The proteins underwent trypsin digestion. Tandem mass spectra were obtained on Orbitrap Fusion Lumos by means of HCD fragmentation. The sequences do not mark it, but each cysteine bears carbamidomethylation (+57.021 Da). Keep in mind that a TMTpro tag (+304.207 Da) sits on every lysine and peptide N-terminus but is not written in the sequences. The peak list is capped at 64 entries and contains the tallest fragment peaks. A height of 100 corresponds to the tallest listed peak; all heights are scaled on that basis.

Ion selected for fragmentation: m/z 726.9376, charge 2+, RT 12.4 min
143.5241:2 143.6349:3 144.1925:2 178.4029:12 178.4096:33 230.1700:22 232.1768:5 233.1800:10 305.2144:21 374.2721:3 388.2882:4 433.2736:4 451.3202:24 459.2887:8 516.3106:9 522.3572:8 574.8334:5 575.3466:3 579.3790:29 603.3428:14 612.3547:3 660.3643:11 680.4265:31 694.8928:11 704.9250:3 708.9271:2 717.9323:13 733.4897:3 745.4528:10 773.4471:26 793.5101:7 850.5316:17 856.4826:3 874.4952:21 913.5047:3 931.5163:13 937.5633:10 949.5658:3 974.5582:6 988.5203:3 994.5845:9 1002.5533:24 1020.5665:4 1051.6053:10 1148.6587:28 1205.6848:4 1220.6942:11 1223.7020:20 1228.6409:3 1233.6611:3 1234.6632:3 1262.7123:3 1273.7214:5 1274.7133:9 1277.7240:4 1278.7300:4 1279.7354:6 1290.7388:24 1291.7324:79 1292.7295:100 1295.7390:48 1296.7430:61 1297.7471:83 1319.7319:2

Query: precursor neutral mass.
Result 1451.861 Da; calc: (m/z − 1.00728) × 2.

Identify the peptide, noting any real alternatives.
PGGSGLTGAK, probability 0.99

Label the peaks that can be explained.
305.2144: tag ion
374.2721: a1
451.3202: y1
459.2887: b2
516.3106: b3
522.3572: y2
575.3466: a4
579.3790: y3
603.3428: b4
660.3643: b5
680.4265: y4
717.9323: parent-H2O^2
745.4528: a6
773.4471: b6
793.5101: y5
850.5316: y6
856.4826: b7-H2O
874.4952: b7
913.5047: b8-H2O
931.5163: b8
937.5633: y7
974.5582: a9
994.5845: y8
1002.5533: b9
1051.6053: y9

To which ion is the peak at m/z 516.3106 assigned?
m/z 516.3106 corresponds to b3, i.e. the first 3 residues (PGG), charge 1+.